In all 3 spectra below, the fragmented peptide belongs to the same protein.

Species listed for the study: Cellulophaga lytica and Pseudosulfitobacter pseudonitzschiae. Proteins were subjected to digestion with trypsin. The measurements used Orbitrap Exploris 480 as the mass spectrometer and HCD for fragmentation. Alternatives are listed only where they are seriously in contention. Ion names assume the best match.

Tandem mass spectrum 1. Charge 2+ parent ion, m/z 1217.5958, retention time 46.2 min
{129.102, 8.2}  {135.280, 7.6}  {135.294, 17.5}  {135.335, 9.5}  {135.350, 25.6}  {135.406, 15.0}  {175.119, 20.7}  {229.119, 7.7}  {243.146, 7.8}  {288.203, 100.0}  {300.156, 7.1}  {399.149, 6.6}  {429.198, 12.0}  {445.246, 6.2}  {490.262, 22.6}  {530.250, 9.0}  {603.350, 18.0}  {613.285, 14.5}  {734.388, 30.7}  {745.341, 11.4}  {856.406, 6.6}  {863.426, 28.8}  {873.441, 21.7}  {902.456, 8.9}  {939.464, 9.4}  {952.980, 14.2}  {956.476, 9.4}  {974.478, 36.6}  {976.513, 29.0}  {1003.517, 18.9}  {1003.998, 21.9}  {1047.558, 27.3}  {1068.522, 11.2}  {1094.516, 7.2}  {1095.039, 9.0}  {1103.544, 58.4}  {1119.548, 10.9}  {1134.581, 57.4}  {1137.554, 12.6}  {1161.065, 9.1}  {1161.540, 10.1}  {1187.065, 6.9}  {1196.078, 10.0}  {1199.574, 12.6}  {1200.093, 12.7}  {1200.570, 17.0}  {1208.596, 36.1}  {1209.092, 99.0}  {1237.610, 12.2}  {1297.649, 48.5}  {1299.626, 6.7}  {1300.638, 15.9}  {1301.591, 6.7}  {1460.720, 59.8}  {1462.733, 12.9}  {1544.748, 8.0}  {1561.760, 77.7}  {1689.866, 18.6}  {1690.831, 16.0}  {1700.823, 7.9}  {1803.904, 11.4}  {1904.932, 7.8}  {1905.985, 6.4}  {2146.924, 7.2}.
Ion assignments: y1 (175.119) | y2 (288.203) | y4 (490.262) | y5 (603.350) | y6 (734.388) | y7 (863.426) | y8 (976.513) | y9 (1047.558) | y10 (1134.581) | y11 (1297.649) | y12 (1460.720) | y13 (1561.760) | y14 (1689.866) | y15 (1803.904) | y15++ (902.456) | y16 (1904.932) | y16++ (952.980) | y17++ (1003.517) | y19++ (1103.544) | y20++ (1161.065) | b2 (229.119) | b3 (300.156) | b4 (429.198) | b5 (530.250) | b7 (745.341) | b8 (873.441) | b9 (974.478) | b10 (1137.554) | b15 (1700.823) | y13-NH3 (1544.748) | y19-H2O++ (1094.516) | y19-NH3++ (1095.039) | b6-H2O (613.285) | b8-NH3 (856.406) | b9-H2O (956.476) | b10-H2O (1119.548) | p-H2O++ (1208.596) | p-NH3++ (1209.092) | internal NK (243.146)
Candidate sequences:
1. LDAETTNKTYYSALEMLSDLR [almost certain]

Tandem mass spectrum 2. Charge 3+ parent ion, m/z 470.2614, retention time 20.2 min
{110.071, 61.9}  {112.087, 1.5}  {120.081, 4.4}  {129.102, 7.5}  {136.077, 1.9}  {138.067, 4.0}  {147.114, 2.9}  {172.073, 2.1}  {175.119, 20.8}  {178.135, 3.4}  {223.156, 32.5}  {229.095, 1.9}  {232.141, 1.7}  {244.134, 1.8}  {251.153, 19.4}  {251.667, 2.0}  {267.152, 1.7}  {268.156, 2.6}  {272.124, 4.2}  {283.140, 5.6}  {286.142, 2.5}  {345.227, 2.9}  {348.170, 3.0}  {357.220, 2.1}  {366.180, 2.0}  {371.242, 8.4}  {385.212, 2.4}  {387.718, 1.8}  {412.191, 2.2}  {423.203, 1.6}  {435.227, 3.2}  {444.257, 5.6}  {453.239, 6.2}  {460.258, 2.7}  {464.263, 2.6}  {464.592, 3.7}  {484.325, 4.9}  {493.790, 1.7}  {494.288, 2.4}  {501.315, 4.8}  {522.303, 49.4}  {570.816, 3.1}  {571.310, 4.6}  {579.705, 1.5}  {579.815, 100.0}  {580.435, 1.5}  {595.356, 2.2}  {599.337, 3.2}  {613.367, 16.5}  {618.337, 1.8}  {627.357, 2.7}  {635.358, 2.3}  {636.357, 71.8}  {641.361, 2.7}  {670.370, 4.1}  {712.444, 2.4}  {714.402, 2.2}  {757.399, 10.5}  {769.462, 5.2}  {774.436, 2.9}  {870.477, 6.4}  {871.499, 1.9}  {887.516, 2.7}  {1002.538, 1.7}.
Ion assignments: y1 (175.119) | y2 (232.141) | y3 (345.227) | y7 (774.436) | y7++ (387.718) | y8 (887.516) | y8++ (444.257) | y9++ (493.790) | y10++ (522.303) | y11++ (579.815) | y12++ (636.357) | b2 (251.153) | b3 (366.180) | b4 (423.203) | b6 (635.358) | y5-NH3 (599.337) | y6-NH3 (670.370) | y7-NH3 (757.399) | y8-NH3 (870.477) | y11-H2O++ (570.816) | y11-NH3++ (571.310) | y12-H2O++ (627.357) | b3-H2O (348.170) | b6-NH3 (618.337) | a2 (223.156) | p-H2O+++ (464.263) | p-NH3+++ (464.592) | internal N(+0.98)GV (272.124) | internal LN(+0.98)G (286.142) | internal LN(+0.98)GV (385.212) | H immonium (110.071) | R-NH3 immonium (112.087)
Candidate sequences:
1. HLN(+0.98)GVLSADRIGR [almost certain]

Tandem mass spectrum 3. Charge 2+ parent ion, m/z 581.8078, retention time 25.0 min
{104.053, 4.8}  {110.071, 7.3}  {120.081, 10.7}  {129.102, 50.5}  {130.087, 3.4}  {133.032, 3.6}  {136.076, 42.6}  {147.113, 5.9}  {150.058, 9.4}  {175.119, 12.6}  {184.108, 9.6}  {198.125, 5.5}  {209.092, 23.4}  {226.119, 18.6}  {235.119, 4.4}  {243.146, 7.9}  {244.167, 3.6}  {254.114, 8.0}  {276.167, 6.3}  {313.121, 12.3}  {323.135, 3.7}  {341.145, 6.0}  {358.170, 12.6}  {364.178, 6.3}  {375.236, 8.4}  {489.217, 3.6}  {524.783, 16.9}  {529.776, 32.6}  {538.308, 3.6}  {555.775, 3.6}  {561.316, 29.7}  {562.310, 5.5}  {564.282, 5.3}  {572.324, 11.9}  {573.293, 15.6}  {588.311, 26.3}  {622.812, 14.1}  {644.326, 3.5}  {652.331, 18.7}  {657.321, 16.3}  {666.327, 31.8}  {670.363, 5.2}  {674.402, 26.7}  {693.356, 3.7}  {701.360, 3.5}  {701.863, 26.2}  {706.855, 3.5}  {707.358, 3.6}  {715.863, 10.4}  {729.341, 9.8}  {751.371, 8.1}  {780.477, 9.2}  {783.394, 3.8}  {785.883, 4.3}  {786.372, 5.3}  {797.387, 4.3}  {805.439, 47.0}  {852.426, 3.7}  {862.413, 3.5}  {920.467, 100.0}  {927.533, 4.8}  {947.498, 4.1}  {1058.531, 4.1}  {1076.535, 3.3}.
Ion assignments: y1 (175.119) | y2 (276.167) | y3 (375.236) | y4 (561.316) | y5 (674.402) | y6 (805.439) | y7 (920.467) | y8++ (524.783) | b2 (243.146) | b3 (358.170) | b4 (489.217) | b2-NH3 (226.119) | b3-NH3 (341.145) | p-NH3++ (573.293) | M immonium (104.053)
Candidate sequences:
1. NKDMLWVTR [almost certain]

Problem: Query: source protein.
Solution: Zinc-dependent metalloprotease (Celly_1656, F0RAS4, Cellulophaga lytica).

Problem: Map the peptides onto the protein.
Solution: NKDMLWVTR (83-91), HLNGVLSADRIGR (690-702), LDAETTNKTYYSALEMLSDLR (704-724).

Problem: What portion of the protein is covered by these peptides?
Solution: 43 of 818 residues; coverage 5%.